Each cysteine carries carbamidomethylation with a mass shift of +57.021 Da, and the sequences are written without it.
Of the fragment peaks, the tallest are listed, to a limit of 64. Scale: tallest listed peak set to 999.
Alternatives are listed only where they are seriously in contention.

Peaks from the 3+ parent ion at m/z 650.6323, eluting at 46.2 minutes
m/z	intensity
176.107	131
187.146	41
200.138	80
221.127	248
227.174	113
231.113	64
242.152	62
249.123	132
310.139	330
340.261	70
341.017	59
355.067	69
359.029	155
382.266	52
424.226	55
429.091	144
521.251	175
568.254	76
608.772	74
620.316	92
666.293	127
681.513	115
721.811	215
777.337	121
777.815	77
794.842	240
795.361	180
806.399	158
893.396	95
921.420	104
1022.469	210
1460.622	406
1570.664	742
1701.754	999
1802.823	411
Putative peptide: FTIQEDGHTDWVSCVR
Confidence: near certain
Molecular formula: C84H124N24O28S | Theoretical neutral mass: 1948.8738 Da | Precursor mass error: +0.7 ppm | Matched intensity: 71% | Backbone bonds with an ion: 11 of 15 | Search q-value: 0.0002 | Protein: Small ribosomal subunit protein RACK1 (Rack1, O18640) | Position in protein: 141-156 | Observed mass: 1948.875 Da
Ion assignments:
1701.754: y(14)
1570.664: y(13)-H2O
1802.823: y(15)
1460.622: y(12)
221.127: a(2)
794.842: y(13)++
721.811: y(12)-H2O++
1022.469: y(8)
521.251: y(4)
806.399: y(6)
249.123: b(2)
666.293: y(11)++
921.420: y(7)
893.396: y(15)-NH3++
620.316: y(5)
608.772: y(10)++
231.113: b(2)-H2O
242.152: IQ internal

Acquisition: The analysed material came from Drosophila melanogaster. Affinity purification coupled to mass spectrometry was used to identify proteins associated with four Polycomb Response Element DNA-binding factors (Combgap, Psq, Zeste and Adf1) in Drosophila. Nuclear extracts from S2 cells were immunoprecipitated with polyclonal antibodies against each factor or with non-immune rabbit IgG as a control, each in triplicate. Digestion: trypsin. Acquisition was done on Orbitrap Fusion Lumos.